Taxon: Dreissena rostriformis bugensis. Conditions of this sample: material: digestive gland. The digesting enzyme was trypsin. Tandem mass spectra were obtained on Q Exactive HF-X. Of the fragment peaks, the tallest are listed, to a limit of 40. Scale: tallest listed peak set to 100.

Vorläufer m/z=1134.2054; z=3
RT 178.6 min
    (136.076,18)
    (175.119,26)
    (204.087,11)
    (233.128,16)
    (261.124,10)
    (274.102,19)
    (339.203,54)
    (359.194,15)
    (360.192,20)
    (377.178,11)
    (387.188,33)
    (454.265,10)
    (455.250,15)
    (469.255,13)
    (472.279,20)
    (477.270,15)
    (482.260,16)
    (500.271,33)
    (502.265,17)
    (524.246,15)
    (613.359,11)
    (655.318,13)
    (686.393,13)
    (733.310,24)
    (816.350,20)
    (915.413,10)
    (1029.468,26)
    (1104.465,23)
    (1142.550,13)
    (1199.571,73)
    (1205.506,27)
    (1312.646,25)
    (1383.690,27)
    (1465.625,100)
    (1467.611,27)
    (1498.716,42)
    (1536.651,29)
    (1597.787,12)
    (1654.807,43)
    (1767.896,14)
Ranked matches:
1. YTIVVSATASDAAPLQYLAPYSGC[+71.0371]TMGEFFR - 0.35
2. anything else - 0.65
Peak identities:
y12+: 1465.625
internal PLQ: 339.203
y13+: 1536.651
y10+: 1205.506
y1+: 175.119
y12++: 733.310
b3-H2O+: 360.192
internal ASD: 274.102
imm. Y: 136.076
internal PLQY: 502.265
b4+: 477.270
internal VSAT: 359.194
y3+: 469.255
y5+: 655.318